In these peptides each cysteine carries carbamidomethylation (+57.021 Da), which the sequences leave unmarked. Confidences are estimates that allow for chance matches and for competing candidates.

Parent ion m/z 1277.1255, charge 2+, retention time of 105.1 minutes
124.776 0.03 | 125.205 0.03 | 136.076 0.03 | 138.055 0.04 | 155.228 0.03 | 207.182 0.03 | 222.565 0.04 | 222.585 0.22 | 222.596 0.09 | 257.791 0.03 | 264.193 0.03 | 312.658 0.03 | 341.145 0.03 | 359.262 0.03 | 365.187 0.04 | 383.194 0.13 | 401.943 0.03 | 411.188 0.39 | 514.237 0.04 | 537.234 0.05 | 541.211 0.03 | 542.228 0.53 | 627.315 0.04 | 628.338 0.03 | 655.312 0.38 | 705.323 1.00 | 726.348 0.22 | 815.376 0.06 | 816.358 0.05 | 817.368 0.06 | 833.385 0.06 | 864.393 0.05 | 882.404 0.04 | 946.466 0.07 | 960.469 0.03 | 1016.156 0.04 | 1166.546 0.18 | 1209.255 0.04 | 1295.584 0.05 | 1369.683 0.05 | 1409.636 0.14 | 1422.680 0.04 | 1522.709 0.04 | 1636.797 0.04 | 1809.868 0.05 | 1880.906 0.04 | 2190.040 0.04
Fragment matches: y7 at 705.323 | b5-NH3 at 542.228 | b4-NH3 at 411.188 | b6-NH3 at 655.312 | b7-NH3 at 726.348 | y11 at 1166.546 | y13 at 1409.636 | y9 at 946.466 | y8-H2O at 815.376 | y8 at 833.385 | y8-NH3 isotope at 817.368 | y5 at 537.234 | y12 at 1295.584 | y17 at 1809.868 | y8-NH3 at 816.358 | y18 at 1880.906 | y14 at 1522.709 | y3 at 365.187 | PAGD internal at 341.145 | Imm-Y at 136.076
Best hit: QEGLMIASSLLNEGYLQPAGDMSK isolated at M+1 [strong]
Formula: C109H178N28O38S2 | Calculated mass: 2551.2298 Da | Share of listed intensity explained: 73% | Backbone bonds with an ion: 11 of 23 | Taxon: Homo sapiens | Precursor neutral mass: 2552.236 Da (M+1 peak) | Order not shown by the fragments: Q1-I6, S8-L10, G14-Y15, P18-A19, G20-D21, M22-K24

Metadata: Sample origin: Homo sapiens. Sample details: material: kidney tissue; method: LC-MS/MS, Q Exactive HF. Peptides were generated by digestion with trypsin. For these spectra the fragmentation method was HCD.